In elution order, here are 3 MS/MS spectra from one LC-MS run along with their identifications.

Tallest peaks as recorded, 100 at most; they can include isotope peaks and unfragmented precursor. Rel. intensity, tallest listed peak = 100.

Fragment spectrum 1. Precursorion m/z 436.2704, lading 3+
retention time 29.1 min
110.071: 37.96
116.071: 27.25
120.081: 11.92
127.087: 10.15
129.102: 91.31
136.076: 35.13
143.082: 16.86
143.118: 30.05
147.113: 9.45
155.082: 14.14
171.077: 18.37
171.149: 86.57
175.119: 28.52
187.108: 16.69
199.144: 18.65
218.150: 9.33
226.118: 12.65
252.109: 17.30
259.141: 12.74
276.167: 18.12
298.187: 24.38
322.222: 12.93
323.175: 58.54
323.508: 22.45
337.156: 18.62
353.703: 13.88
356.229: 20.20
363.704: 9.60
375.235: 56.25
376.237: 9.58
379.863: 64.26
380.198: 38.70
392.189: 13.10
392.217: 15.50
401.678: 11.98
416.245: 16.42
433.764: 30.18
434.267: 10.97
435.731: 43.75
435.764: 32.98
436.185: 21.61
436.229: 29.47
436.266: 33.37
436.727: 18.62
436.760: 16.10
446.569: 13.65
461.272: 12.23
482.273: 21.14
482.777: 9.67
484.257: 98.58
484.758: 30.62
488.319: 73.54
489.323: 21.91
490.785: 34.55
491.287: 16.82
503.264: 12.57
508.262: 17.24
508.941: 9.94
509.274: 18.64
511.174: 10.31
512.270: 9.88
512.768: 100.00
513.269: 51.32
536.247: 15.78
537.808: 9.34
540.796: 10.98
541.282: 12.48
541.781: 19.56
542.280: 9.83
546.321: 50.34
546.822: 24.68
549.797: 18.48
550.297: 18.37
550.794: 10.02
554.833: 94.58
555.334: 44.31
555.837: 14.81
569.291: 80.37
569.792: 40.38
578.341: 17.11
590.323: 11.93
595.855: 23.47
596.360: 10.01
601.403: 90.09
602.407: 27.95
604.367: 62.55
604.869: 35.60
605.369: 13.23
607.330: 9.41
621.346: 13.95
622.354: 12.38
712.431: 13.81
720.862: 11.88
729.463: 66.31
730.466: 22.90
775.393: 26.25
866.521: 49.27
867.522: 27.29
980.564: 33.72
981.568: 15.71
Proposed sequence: VVKNHQLIVTR - 99%
PTMs: none
Calculated mass: 1305.7881 Da
Protein's organism: Homo sapiens
Residues whose order the peaks leave open: none
Marked peaks:
| m/z | ion |
|---|---|
| 110.071 | Imm-H |
| 171.149 | a2 |
| 175.119 | y1 |
| 199.144 | b2 |
| 252.109 | internal-NH |
| 259.141 | y2-NH3 |
| 276.167 | y2 |
| 353.703 | b6 2+ |
| 356.229 | y6-H2O 2+ |
| 375.235 | y3 |
| 376.237 | y3 13C |
| 433.764 | y7 2+ |
| 434.267 | y7 2+ 13C |
| 482.273 | y8-NH3 2+ |
| 482.777 | y8-NH3 2+ 13C |
| 488.319 | y4 |
| 489.323 | y4 13C |
| 490.785 | y8 2+ |
| 491.287 | y8 2+ 13C |
| 508.262 | internal-KNHQ |
| 546.321 | y9-NH3 2+ |
| 546.822 | y9-NH3 2+ 13C |
| 554.833 | y9 2+ |
| 555.334 | y9 2+ 13C |
| 555.837 | y9 2+ 13C2 |
| 578.341 | b5 |
| 595.855 | y10-NH3 2+ |
| 596.360 | y10-NH3 2+ 13C |
| 601.403 | y5 |
| 602.407 | y5 13C |
| 604.367 | y10 2+ |
| 604.869 | y10 2+ 13C |
| 605.369 | y10 2+ 13C2 |
| 712.431 | y6-NH3 |
| 729.463 | y6 |
| 730.466 | y6 13C |
| 866.521 | y7 |
| 867.522 | y7 13C |
| 980.564 | y8 |
| 981.568 | y8 13C |

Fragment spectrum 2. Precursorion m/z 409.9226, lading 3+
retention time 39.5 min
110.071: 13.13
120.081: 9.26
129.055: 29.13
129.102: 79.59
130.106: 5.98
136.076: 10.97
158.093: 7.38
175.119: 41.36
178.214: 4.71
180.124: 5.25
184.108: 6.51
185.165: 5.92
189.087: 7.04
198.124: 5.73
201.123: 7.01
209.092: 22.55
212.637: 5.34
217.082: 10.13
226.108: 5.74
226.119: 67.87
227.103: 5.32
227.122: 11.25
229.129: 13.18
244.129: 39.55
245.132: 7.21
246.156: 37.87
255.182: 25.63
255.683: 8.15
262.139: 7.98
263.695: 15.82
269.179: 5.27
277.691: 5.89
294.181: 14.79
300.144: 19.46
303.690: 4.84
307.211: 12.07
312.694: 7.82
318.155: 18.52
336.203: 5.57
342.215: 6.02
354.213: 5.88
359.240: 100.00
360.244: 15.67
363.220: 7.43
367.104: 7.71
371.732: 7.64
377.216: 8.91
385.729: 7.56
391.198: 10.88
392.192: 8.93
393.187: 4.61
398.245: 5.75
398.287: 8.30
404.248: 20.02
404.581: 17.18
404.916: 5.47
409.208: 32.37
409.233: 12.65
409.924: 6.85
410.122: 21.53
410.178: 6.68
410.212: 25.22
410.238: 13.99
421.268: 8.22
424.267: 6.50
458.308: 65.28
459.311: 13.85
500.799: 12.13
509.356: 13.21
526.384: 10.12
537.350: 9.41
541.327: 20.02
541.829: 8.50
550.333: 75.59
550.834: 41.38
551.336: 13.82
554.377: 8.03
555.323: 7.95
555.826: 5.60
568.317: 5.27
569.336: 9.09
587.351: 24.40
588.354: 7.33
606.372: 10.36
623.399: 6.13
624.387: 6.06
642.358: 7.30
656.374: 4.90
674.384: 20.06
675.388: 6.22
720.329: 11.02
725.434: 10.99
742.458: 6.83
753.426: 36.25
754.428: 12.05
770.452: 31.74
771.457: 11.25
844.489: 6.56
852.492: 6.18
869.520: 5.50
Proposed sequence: KVRGISEVLAR - 99%
PTMs: none
Calculated mass: 1226.7459 Da
Protein's organism: Homo sapiens
Residues whose order the peaks leave open: G4-I5
Marked peaks:
| m/z | ion |
|---|---|
| 158.093 | y1-NH3 |
| 175.119 | y1 |
| 180.124 | y3 2+ |
| 189.087 | internal-SE-CO |
| 201.123 | internal-IS |
| 212.637 | b4-NH3 2+ |
| 217.082 | internal-SE |
| 229.129 | y2-NH3 |
| 246.156 | y2 |
| 269.179 | b5-NH3 2+ |
| 277.691 | b5 2+ |
| 294.181 | y5 2+ |
| 312.694 | b6-NH3 2+ |
| 342.215 | y3-NH3 |
| 359.240 | y3 |
| 360.244 | y3 13C |
| 377.216 | b7-NH3 2+ |
| 385.729 | b7 2+ |
| 404.248 | parent-NH3 3+ |
| 404.581 | parent-NH3 3+ 13C |
| 404.916 | parent-NH3 3+ 13C2 |
| 409.924 | parent 3+ |
| 424.267 | b4-NH3 |
| 458.308 | y4 |
| 459.311 | y4 13C |
| 500.799 | y9 2+ |
| 526.384 | a5 |
| 537.350 | b5-NH3 |
| 541.327 | y10-H2O 2+ |
| 541.829 | y10-H2O 2+ 13C |
| 550.333 | y10 2+ |
| 550.834 | y10 2+ 13C |
| 551.336 | y10 2+ 13C2 |
| 554.377 | b5 |
| 569.336 | y5-H2O |
| 587.351 | y5 |
| 588.354 | y5 13C |
| 623.399 | b6-H2O |
| 624.387 | b6-NH3 |
| 656.374 | y6-H2O |
| 674.384 | y6 |
| 675.388 | y6 13C |
| 742.458 | a7 |
| 753.426 | b7-NH3 |
| 754.428 | b7-NH3 13C |
| 770.452 | b7 |
| 771.457 | b7 13C |
| 844.489 | y8 |
| 852.492 | b8-NH3 |
| 869.520 | b8 |

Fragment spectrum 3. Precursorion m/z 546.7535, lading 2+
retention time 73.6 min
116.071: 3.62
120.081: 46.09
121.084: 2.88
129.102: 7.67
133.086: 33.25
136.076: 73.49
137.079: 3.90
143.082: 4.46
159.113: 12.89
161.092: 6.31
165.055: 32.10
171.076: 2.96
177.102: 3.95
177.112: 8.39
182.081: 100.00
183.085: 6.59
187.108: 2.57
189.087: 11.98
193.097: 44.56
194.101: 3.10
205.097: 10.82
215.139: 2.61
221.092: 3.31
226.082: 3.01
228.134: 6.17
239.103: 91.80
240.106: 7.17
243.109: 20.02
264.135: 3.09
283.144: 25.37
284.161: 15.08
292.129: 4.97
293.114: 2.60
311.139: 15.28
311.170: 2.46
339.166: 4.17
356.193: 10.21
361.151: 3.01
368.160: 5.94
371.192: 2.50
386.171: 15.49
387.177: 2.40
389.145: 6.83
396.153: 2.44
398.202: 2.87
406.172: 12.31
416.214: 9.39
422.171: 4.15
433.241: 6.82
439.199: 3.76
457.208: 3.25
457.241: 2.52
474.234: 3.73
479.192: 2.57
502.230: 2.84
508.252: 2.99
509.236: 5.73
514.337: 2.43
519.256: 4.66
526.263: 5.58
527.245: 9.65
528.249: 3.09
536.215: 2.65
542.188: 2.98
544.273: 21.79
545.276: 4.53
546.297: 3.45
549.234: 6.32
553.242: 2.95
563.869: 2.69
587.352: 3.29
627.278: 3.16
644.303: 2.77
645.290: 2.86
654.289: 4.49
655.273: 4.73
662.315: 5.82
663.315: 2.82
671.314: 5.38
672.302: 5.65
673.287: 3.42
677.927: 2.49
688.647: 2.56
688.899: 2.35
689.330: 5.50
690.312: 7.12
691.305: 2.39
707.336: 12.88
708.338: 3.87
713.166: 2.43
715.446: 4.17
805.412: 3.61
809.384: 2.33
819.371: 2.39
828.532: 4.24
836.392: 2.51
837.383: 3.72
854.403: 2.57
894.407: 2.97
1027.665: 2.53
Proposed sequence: STLNQYFGY - 99%
PTMs: none
Calculated mass: 1091.4924 Da
Protein's organism: Homo sapiens
Residues whose order the peaks leave open: S1-T2, L3-N4
Marked peaks:
| m/z | ion |
|---|---|
| 120.081 | Imm-F |
| 121.084 | Imm-F 13C |
| 136.076 | Imm-Y |
| 137.079 | Imm-Y 13C |
| 161.092 | a2 |
| 171.076 | b2-H2O |
| 177.102 | internal-FG-CO |
| 182.081 | y1 |
| 183.085 | y1 13C |
| 189.087 | b2 |
| 205.097 | internal-FG |
| 215.139 | internal-TL |
| 221.092 | y2-H2O |
| 228.134 | internal-LN |
| 239.103 | y2 |
| 240.106 | y2 13C |
| 243.109 | internal-NQ |
| 264.135 | internal-QY-CO |
| 283.144 | internal-YF-CO |
| 284.161 | b3-H2O |
| 292.129 | internal-QY |
| 311.139 | internal-YF |
| 356.193 | internal-LNQ |
| 368.160 | y3-H2O |
| 386.171 | y3 |
| 387.177 | y3 13C |
| 398.202 | b4-H2O |
| 406.172 | internal-NQY |
| 416.214 | b4 |
| 439.199 | internal-QYF |
| 457.241 | internal-TLNQ |
| 519.256 | internal-LNQY |
| 526.263 | b5-H2O |
| 527.245 | b5-NH3 |
| 528.249 | b5-NH3 13C |
| 544.273 | b5 |
| 545.276 | b5 13C |
| 549.234 | y4 |
| 553.242 | internal-NQYF |
| 689.330 | b6-H2O |
| 690.312 | b6-NH3 |
| 707.336 | b6 |
| 708.338 | b6 13C |
| 836.392 | b7-H2O |
| 837.383 | b7-NH3 |
| 854.403 | b7 |
| 894.407 | b8-NH3 |

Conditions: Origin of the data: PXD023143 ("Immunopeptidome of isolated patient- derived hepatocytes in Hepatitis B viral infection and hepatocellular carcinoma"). The sample material stems from Homo sapiens. Experimental condition: extract: HLA-I bound peptides (immunoprecipitation). Protease treatment was omitted before the peptides were measured. Setup: Orbitrap Fusion Lumos, HCD.